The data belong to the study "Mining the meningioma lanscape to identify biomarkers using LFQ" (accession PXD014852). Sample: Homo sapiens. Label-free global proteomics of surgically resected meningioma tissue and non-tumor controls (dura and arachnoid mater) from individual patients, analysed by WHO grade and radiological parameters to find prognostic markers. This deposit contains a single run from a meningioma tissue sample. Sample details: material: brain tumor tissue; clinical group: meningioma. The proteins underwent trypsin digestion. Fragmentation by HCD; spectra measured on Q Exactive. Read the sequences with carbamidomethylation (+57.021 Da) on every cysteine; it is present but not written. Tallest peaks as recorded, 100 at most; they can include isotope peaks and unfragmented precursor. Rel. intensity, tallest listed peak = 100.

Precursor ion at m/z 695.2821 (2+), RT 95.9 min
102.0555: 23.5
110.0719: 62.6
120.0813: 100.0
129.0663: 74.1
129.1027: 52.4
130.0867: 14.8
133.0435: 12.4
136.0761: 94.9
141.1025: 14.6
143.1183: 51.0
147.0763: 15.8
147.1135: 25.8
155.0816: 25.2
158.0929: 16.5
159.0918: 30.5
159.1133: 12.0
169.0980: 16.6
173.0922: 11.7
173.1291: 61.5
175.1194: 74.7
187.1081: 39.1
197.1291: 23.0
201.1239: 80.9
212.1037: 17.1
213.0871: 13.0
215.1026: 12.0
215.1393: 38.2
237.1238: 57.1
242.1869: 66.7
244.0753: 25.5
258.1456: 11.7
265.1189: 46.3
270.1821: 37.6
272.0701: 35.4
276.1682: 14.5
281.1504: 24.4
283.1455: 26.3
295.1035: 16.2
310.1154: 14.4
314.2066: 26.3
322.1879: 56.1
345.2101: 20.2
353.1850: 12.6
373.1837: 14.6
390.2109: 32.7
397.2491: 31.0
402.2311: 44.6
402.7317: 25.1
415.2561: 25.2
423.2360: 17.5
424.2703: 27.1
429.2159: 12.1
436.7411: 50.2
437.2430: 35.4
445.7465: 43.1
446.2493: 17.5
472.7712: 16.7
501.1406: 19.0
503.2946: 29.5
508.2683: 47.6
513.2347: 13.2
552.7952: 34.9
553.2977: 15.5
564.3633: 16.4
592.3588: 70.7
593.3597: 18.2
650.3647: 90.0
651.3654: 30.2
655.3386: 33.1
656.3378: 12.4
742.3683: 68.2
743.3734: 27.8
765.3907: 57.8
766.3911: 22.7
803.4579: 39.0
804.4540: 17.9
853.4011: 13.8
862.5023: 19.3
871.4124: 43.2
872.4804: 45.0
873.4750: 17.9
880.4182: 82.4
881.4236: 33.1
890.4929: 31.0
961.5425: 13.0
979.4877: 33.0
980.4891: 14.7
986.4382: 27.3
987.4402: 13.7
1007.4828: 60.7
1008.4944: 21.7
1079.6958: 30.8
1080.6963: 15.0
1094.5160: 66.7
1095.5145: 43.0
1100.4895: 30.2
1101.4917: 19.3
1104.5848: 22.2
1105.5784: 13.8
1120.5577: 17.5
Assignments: 102.0555 a1, 120.0813 imm(F), 133.0435 imm(C(cam)), 158.0929 y1-NH3, 159.0918 imm(W), 175.1194 y1, 272.0701 b2-H2O, 322.1879 y2, 501.1406 b4-H2O, 508.2683 y3, 655.3386 y4, 656.3378 y4+i, 742.3683 y5, 743.3734 y5+i, 853.4011 y6-H2O, 871.4124 y6, 986.4382 y7, 987.4402 y7+i, 1100.4895 y8, 1101.4917 y8+i
Assignment: ECNDESFWFR
Estimated confidence: near certain, 99%
Modifications: only the fixed ones; Chemical formula: C61H80N16O20S; Precursor mass error: +2.9 ppm; Share of listed intensity explained: 21%; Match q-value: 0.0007; Taxon: Homo sapiens; Order not shown by the fragments: E1-C2